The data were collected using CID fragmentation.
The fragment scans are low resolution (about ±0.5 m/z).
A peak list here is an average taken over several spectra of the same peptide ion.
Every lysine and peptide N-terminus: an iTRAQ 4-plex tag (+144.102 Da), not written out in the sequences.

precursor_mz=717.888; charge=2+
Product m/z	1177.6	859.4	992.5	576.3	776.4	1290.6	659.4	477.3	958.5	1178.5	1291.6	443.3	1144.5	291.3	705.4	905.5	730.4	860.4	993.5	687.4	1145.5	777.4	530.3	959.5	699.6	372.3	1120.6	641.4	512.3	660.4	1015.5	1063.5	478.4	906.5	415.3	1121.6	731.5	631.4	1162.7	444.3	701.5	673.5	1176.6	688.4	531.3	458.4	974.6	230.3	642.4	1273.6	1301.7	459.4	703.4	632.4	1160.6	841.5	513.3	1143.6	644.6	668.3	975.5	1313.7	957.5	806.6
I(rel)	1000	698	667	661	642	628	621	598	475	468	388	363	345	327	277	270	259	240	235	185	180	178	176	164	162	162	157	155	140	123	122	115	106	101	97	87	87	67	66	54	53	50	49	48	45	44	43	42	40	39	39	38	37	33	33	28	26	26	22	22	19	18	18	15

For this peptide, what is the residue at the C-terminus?
K, lysine.

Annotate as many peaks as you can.
| m/z | ion |
|---|---|
| 230.3 | a1 |
| 291.3 | y1 |
| 372.3 | b3 |
| 415.3 | a4 |
| 443.3 | b4 |
| 444.3 | b4 13C |
| 477.3 | y3 |
| 478.4 | y3 13C |
| 512.3 | b5-H2O |
| 530.3 | b5 |
| 531.3 | b5 13C |
| 576.3 | y4 |
| 631.4 | a6 |
| 641.4 | b6-H2O |
| 642.4 | b6-H2O 13C |
| 659.4 | b6 |
| 660.4 | b6 13C |
| 687.4 | y5-H2O |
| 705.4 | y5 |
| 730.4 | b7 |
| 731.5 | b7 13C |
| 776.4 | y6 |
| 777.4 | y6 13C |
| 841.5 | b8-H2O |
| 859.4 | b8 |
| 860.4 | b8 13C |
| 905.5 | y7 |
| 906.5 | y7 13C |
| 958.5 | b9 |
| 959.5 | b9 13C |
| 974.6 | y8-H2O |
| 992.5 | y8 |
| 993.5 | y8 13C |
| 1015.5 | b10 |
| 1063.5 | y9 |
| 1120.6 | y10 |
| 1121.6 | y10 13C |
| 1144.5 | b11 |
| 1145.5 | b11 13C |
| 1160.6 | y11-NH3 |
| 1177.6 | y11 |
| 1178.5 | y11 13C |

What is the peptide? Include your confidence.
IGGASEAEVGEK (near certain, 99%)